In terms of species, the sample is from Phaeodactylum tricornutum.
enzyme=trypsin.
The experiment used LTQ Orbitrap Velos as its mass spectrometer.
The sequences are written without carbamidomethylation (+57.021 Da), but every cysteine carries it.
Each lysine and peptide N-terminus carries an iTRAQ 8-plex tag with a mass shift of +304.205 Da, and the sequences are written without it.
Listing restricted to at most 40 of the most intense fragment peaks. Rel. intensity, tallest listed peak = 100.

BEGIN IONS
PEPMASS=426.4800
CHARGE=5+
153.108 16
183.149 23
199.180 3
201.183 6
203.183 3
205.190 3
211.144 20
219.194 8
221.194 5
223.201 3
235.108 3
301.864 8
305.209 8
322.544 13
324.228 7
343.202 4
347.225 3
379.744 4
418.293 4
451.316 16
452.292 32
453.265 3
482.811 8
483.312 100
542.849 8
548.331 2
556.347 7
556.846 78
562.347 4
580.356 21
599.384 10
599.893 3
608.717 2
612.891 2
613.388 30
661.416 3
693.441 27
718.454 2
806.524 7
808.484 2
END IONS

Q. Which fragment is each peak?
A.
183.149 int LP-CO
211.144 int LP
305.209 cleaved tag
324.228 int LPL
347.225 y3++
418.293 b1
451.316 y1
452.292 y5++
453.265 int PLLE
483.312 b3++
548.331 b4-NH3++
556.846 b4++
562.347 y2-H2O
580.356 y2
613.388 b5++
693.441 y3
718.454 b7++
806.524 y4
808.484 int KDFL

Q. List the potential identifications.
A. LKDFLPLLEK, probability 90%

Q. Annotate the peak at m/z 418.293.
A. m/z 418.293 is assigned as b1, that is, the first residue (L), charge 1+.

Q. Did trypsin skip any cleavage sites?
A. The enzyme failed to cut after K2, giving a count of 1.